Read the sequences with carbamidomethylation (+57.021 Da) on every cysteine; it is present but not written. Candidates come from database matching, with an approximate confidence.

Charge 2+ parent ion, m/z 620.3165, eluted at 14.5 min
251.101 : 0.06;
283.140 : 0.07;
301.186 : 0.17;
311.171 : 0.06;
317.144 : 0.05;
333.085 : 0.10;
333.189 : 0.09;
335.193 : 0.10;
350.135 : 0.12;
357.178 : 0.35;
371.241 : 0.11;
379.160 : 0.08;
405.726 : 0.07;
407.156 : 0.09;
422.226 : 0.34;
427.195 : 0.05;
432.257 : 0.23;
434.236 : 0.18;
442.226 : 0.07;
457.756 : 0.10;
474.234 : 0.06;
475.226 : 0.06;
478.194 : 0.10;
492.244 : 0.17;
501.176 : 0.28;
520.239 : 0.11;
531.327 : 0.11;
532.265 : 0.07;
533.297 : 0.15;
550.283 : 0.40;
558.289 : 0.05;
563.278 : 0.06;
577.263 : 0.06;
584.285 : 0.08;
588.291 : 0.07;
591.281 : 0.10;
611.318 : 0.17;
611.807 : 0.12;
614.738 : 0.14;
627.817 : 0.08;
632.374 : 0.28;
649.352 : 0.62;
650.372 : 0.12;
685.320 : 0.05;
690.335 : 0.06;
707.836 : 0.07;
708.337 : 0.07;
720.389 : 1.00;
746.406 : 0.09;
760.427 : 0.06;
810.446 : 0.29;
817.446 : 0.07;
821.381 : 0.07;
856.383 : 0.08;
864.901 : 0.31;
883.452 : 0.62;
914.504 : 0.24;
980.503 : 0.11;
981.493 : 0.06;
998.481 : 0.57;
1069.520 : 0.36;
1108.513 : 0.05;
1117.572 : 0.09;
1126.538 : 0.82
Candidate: LGADYAVQSTSK
Est. probability: 0.99
Mods: none
Precursor error: +3.4 ppm
Explained intensity: 54%
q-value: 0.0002
Precursor neutral mass: 1238.618 Da
Peptide ends: one end was not made by the enzyme
Peak annotations: y3 +TSK = 335.193, y4 +S = 422.226, y5 +Q = 550.283, y6 +V = 649.352, y7 +A = 720.389, y8 +Y = 883.452, y8^2 = 442.226, y9 +D = 998.481, y10 +A = 1069.520, y11 +G = 1126.538, b4 = 357.178, b5 +Y = 520.239, b6 +A = 591.281, a5 = 492.244, parent-NH3^2 = 611.807, int QST = 317.144, int ADY = 350.135, int GADY = 407.156

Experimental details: Organism of origin: Myxococcus xanthus DK 1622. The study asks how the phosphorylated single-domain response regulator EpsW activates exopolysaccharide biosynthesis in Myxococcus xanthus. It compares whole-cell proteomes of an epsW deletion mutant and wild type, and uses MiniTurbo proximity labelling (mTurbo-EpsW versus an sfGFP-mTurbo control) in wild type, difE and difD difG mutant backgrounds to find EpsW interaction partners. Sample conditions: strain: DK1622 background; material: cells. For digestion, trypsin was used. The fragmentation method was HCD, and the measurements were made on Orbitrap Exploris 480.